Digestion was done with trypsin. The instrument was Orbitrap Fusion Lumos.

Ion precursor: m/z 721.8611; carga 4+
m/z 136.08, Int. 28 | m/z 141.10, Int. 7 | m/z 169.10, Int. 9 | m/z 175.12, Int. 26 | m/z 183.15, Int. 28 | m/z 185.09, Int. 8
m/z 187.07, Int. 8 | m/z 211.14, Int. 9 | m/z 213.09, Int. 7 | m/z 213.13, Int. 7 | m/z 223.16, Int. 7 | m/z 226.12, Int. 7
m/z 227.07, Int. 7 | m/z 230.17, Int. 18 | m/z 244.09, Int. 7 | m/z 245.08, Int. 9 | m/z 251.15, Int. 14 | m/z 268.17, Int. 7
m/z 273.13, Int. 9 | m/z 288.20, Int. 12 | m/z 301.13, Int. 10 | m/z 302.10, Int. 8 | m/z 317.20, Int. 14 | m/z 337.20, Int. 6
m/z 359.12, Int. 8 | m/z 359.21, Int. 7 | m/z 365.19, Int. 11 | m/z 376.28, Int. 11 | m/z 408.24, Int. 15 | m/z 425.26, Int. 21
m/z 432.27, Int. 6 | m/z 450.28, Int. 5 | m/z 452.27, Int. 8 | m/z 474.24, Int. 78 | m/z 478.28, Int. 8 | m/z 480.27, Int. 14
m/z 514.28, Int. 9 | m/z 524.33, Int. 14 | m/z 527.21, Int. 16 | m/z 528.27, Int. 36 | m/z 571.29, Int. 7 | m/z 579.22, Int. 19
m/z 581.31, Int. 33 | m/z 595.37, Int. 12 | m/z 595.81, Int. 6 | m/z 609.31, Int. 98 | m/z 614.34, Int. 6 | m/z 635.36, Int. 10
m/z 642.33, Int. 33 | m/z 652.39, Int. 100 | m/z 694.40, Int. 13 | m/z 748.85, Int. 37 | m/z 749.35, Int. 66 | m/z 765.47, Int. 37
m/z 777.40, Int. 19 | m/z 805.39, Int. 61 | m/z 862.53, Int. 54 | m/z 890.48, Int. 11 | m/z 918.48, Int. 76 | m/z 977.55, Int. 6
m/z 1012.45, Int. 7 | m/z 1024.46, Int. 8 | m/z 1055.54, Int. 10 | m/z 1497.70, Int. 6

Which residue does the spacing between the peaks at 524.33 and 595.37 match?
That is a gap of 71.04, so it matches alanine (A) (residue mass 71.04).

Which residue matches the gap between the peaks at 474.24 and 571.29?
Gap: 97.05 | Match: proline (P) | Residue mass: 97.05

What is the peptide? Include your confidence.
[+229.1629]-EDPAYLHYYDPAGGEDPLGAVHLR
Estimated probability: 0.99

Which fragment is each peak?
Imm-Y 136.08; int(PA-CO) 141.10; int(PA) 169.10; y1 175.12; int(PL-CO) 183.15; int(DP-CO) 185.09; int(GE) 187.07; int(PL) 211.14; int(DP) 213.09; y3^2 213.13; int(LH-CO) 223.16; int(PAG) 226.12; int(ED-H2O) 227.07; cleaved tag 230.17; int(GGE) 244.09; int(ED) 245.08; int(LH) 251.15; int(PLG) 268.17; int(HY-CO) 273.13; y2 288.20; int(HY) 301.13; int(GED) 302.10; int(GGED) 359.12; b1 359.21; int(GAVH) 365.19; y3-NH3 408.24; y3 425.26; b2 474.24; y4 524.33; int(PAGGED) 527.21; b7^2 528.27; b3 571.29; int(HYYD) 579.22; y5 595.37; a4 614.34; y6-NH3 635.36; b4 642.33; y6 652.39; b10^2 748.85; b10^2+i 749.35; y7 765.47; a5 777.40; b5 805.39; y8 862.53; a6 890.48; b6 918.48; y9 977.55; b7 1055.54